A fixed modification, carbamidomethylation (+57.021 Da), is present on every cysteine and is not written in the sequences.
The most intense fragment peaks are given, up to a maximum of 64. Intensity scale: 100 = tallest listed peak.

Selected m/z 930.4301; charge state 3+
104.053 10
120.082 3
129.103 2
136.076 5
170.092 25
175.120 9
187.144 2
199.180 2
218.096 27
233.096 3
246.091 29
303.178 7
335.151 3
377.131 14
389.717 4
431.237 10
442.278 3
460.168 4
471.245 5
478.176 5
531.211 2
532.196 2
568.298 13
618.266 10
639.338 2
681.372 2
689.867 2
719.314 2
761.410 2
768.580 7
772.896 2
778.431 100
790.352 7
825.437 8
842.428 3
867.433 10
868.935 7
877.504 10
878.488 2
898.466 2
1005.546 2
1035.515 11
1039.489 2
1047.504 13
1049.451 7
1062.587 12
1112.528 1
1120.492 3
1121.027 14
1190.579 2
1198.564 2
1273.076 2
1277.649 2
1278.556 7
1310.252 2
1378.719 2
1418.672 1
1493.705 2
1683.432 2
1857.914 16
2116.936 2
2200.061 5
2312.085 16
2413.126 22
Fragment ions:
104.053	M immonium
120.082	F immonium
175.120	y1
218.096	a2
233.096	internal MT
246.091	b2
303.178	y2
377.131	b3
389.717	y6²⁺
431.237	y3
460.168	b4-H2O
478.176	b4
531.211	b5-H2O
532.196	b5-NH3
568.298	y4
639.338	y11²⁺
681.372	y5
689.867	y12²⁺
761.410	y6-NH3
778.431	y6
825.437	y15²⁺
868.935	y16²⁺
877.504	y7
1005.546	y8
1047.504	y19²⁺
1062.587	y9
1112.528	y20-NH3²⁺
1121.027	y20²⁺
1198.564	y22-NH3²⁺
1277.649	y11
1378.719	y12
2312.085	y21
2413.126	y22
Peptide call: NMMTAFNNESGVDTSQGQVPLHQQR, probability 0.99
Modified residues: none | Molecular formula: C114H181N37O41S2 | Monoisotopic mass: 2788.2657 Da | Error: +1.0 ppm | Share of listed intensity explained: 70% | Backbone bonds with an ion: 18 of 24 | Protein match: Protein YIPF (Tb09.160.0840, Q38FV3) | Protein positions: 156-180 | Neutral mass: 2788.268 Da | Order not shown by the fragments: N1-M2, N7-E9, G11-D13, S15-Q16

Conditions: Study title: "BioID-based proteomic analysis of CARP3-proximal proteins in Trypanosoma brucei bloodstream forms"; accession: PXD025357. The sample was sourced from Trypanosoma brucei. Sample conditions: material: cells; time: bloodstream form. Cleavage enzyme: trypsin. The mass spectrometer used for acquisition was Q Exactive. Multiply charged fragments may be listed at their singly charged m/z, since the data were charge-deconvoluted.